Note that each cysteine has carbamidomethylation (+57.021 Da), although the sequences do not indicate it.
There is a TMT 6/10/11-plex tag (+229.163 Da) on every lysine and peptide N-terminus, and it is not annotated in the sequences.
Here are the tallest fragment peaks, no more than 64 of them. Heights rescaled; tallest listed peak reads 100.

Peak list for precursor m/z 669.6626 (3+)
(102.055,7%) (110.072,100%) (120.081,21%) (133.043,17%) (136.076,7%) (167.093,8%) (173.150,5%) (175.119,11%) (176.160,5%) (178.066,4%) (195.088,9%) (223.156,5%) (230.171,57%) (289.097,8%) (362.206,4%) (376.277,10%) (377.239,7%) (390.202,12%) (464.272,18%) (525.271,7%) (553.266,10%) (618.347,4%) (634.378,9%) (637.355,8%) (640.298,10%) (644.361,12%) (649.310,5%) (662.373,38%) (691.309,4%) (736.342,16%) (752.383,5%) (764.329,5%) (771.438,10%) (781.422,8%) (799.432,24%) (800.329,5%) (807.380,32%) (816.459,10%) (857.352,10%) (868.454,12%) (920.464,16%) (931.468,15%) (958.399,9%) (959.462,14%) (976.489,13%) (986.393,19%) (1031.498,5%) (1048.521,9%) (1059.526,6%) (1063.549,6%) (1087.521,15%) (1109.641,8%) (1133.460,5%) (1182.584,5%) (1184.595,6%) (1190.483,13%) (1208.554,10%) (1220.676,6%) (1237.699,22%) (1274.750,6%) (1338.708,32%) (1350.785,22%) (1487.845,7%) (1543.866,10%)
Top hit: FSPTHCQIASGCLSGR - almost certain
PTMs: only the fixed ones | Chemical formula: C81[13C]4H136N25[15N]O26S2 | Source protein: DDB1- and CUL4-associated factor 10 (DCAF10, Q5QP82) | Position in protein: 536-551
Assignments: 110.072 imm(H), 230.171 tag ion, 662.373 b4, 807.380 y8, 799.432 b5, 120.081 imm(F), 464.272 b2, 133.043 imm(C(cam)), 920.464 y9, 736.342 y7, 931.468 a6, 1087.521 b7, 959.462 b6, 644.361 b4-H2O, 175.119 y1, 1208.554 y11, 771.438 a5, 634.378 a4, 1048.521 y10, 781.422 b5-H2O, 289.097 internal-CQ, 377.239 b1, 1059.526 a7, 649.310 y6, 1031.498 y10-NH3

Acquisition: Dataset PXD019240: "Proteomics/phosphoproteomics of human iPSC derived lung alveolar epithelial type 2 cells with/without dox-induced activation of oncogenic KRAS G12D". Source species: Homo sapiens. Sample conditions: strain: iPSC line with NKX2-1 GFP and SFTPC tdTomato reporters; material: iPSC-derived alveolar epithelial type 2 cells; genotype: doxycycline-inducible KRAS G12D in AAVS1; extract: whole proteome; tmt mix: doxycycline vs vehicle. Proteins were proteolysed with trypsin. Instrument = Q Exactive HF-X. Processing: isotope clusters collapsed and converted to charge 1; other peaks left as measured.